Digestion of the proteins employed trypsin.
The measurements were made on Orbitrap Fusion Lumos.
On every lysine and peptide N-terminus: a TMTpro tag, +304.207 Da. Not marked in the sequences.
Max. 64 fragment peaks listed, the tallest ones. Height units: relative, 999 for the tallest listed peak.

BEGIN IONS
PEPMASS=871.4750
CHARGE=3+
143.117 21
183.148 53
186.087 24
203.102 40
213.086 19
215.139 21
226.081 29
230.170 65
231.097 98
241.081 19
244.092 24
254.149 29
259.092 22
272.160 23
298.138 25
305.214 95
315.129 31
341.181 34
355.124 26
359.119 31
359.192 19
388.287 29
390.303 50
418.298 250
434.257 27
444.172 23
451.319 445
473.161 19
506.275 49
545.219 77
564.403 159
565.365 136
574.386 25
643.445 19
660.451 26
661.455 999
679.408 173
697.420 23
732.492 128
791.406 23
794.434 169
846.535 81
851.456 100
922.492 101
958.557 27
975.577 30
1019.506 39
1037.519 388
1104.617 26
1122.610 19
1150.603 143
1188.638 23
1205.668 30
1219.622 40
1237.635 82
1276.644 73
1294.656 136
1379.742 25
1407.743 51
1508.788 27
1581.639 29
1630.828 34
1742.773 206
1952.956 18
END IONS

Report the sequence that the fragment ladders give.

The precursor sits at m/z 871.4750 with charge 3+, so the neutral mass is 2611.403 Da.

In the y series, reading runs from the C-terminus and begins at water plus a proton (19.018):
y1 451.319: +432.301 = K(+304.21)
y2 564.403: +113.084 = L/I
y3 661.455: +97.052 = P
y4 732.492: +71.037 = A
y5 846.535: +114.043 = N
y6 975.577: +129.042 = E
y7 1104.617: +129.040 = E
y8 1205.668: +101.051 = T
From the last y ion to the intact peptide (MH+): 1406.74 = an unassigned stretch

Series: b; read from: N-terminus; start: a proton (1.007):
b1 418.298: +417.291 = L/I with the terminal +304.21
b2 565.365: +147.067 = F
b3 679.408: +114.043 = N
b4 794.434: +115.026 = possibly D
b5 851.456: +57.022 = G
b6 922.492: +71.036 = A
b7 1037.519: +115.027 = D
b8 1150.603: +113.084 = L/I
b9 1237.635: +87.032 = S
b10 1294.656: +57.021 = G
b11 1407.743: +113.087 = L/I
b12 1508.788: +101.045 = T

Putting the steps together: LFN{115.026}GADLSGLTEENAPLK. This is not a full sequence. Any L could be I.

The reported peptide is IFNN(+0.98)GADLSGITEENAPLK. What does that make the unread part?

The gap of 115.026 is N(+0.98), calculated 115.027.
The whole peptide comes to 2611.399 Da, against 2611.403 measured.

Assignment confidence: 0.99
Assigned peaks: int. NA = 186.09 | int. TE-CO = 203.10 | int. TE-H2O = 213.09 | int. IT = 215.14 | int. EN-H2O = 226.08 | int. TE = 231.10 | int. EE-H2O = 241.08 | int. EN = 244.09 | int. GIT-H2O = 254.15 | int. EE = 259.09 | int. GIT = 272.16 | intact tag = 305.21 | int. ENA = 315.13 | int. N(+0.98)GAD = 359.12 | int. SGIT = 359.19 | a1+ = 390.30 | b1+ = 418.30 | int. EENA = 444.17 | y1+ = 451.32 | y2+ = 564.40 | b2+ = 565.37 | y3-H2O+ = 643.45 | y3+ = 661.46 | b3+ = 679.41 | y4+ = 732.49 | b4+ = 794.43 | y5+ = 846.54 | b5+ = 851.46 | b6+ = 922.49 | y6-NH3+ = 958.56 | y6+ = 975.58 | b7-H2O+ = 1019.51 | b7+ = 1037.52 | y7+ = 1104.62 | a8+ = 1122.61 | b8+ = 1150.60 | y8-NH3+ = 1188.64 | y8+ = 1205.67 | b9-H2O+ = 1219.62 | b9+ = 1237.64 | b10-H2O+ = 1276.64 | b10+ = 1294.66 | a11+ = 1379.74 | b11+ = 1407.74 | b12+ = 1508.79